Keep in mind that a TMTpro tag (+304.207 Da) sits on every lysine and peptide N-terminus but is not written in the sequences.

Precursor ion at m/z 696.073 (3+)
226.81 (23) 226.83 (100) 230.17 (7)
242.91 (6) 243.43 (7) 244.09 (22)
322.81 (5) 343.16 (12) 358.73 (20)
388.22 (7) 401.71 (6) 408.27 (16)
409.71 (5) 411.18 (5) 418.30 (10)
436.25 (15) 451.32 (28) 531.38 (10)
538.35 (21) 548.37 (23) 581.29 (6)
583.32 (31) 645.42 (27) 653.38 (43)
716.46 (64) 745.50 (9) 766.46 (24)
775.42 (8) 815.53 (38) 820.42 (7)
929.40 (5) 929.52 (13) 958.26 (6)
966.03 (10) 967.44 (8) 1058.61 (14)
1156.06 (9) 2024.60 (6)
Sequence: LINAVQDVYLDSK, probability 0.99
Elemental formula: C82[13C]14H158N18[15N]4O28 | Theoretical neutral mass: 2085.1967 Da | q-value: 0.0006 | Neutral mass: 2085.197 Da | Order not fixed by the main ion series: Q6-D7
Peaks accounted for: {"y1 +K": 451.32, "y2 +S": 538.35, "y3 +D": 653.38, "y4 +L": 766.46, "y5 +Y": 929.52, "b1 +L": 418.30, "b2 +I": 531.38, "b3 +N": 645.42, "b4 +A": 716.46, "b5 +V": 815.53, "b7 +QD": 1058.61, "int. QD": 244.09, "int. VQD": 343.16}

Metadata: The sample was digested using trypsin. Data acquired on Orbitrap Fusion Lumos.